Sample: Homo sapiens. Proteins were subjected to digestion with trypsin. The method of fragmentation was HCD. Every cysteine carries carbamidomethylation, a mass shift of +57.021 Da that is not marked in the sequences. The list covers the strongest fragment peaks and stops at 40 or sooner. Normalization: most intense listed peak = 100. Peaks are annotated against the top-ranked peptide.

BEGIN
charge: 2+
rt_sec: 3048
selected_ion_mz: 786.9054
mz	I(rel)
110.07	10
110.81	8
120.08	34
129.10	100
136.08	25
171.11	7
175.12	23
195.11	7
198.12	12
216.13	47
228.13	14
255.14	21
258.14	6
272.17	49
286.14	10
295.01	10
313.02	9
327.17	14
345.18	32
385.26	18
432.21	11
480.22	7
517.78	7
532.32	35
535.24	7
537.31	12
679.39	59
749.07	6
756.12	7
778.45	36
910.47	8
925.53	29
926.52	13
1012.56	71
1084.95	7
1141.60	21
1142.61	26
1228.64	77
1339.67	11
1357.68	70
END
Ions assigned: 175.12 is y1 | 272.17 is y2 | 385.26 is y3 | 532.32 is y4 | 679.39 is y5 | 778.45 is y6 | 925.53 is y7 | 1012.56 is y8 | 1141.60 is y9 | 1228.64 is y10 | 1357.68 is y11 | 216.13 is b2 | 345.18 is b3 | 432.21 is b4 | 255.14 is y2-NH3 | 1339.67 is y11-H2O | 198.12 is b2-H2O | 327.17 is b3-H2O | 258.14 is int KE | 120.08 is immonium F | 1142.61 is y9 13C
Best match: SKESESFVFFLPR (0.99)
Modifications: none; Error: -1.4 ppm; Share of listed intensity explained: 72%; Cleavages seen: 11 of 12; Source protein: Transmembrane protein 131-like (TMEM131L, A2VDJ0); Stretches of unproven order: S1-K2